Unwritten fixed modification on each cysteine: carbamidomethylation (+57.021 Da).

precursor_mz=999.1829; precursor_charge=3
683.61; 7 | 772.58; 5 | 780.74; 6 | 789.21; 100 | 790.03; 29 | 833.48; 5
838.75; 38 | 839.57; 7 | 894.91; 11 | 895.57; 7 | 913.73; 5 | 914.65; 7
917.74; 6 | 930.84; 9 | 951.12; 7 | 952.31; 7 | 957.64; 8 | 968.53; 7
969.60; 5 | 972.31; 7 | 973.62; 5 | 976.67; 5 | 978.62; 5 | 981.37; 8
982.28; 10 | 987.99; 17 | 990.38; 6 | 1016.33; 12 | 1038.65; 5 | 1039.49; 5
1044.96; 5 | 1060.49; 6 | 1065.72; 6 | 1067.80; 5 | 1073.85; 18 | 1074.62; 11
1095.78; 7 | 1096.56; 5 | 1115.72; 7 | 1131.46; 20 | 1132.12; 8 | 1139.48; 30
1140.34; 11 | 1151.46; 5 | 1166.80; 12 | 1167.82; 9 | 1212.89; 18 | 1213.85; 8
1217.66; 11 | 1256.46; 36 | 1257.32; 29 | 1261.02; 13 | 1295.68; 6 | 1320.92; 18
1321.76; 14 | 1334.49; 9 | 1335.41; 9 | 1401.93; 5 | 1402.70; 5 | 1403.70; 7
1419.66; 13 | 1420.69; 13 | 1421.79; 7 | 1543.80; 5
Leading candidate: GANLESFMDGNALVPNPILKPIEEGNQK
Est. probability: 90%
Runners-up: nothing close
PTMs: none | Formula: C131H211N35O43S | Monoisotopic mass: 2994.5121 Da | Mass error: +4.9 ppm | Residues the ladder does not order: G1-L4, P15-K20, P21-K28
Annotated peaks: 789.21 (y14²⁺), 838.75 (y15²⁺), 894.91 (y16²⁺), 914.65 (y8), 930.84 (y17²⁺), 987.99 (y18²⁺), 1016.33 (y19²⁺), 1073.85 (y20²⁺), 1139.48 (y21²⁺), 1212.89 (y22²⁺), 1256.46 (y23²⁺), 1320.92 (y24²⁺), 1419.66 (b14), 1420.69 (b14+i)

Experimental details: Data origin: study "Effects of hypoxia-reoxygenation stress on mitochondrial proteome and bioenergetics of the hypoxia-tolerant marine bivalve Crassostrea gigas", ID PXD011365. The sample analysed here came from Magallana gigas. Recorded for this sample: material: gill mitochondria; extract: phosphoprotein-enriched mitochondrial proteins. enzyme=trypsin. Low-resolution MS/MS; allow 0.5 m/z on fragment masses.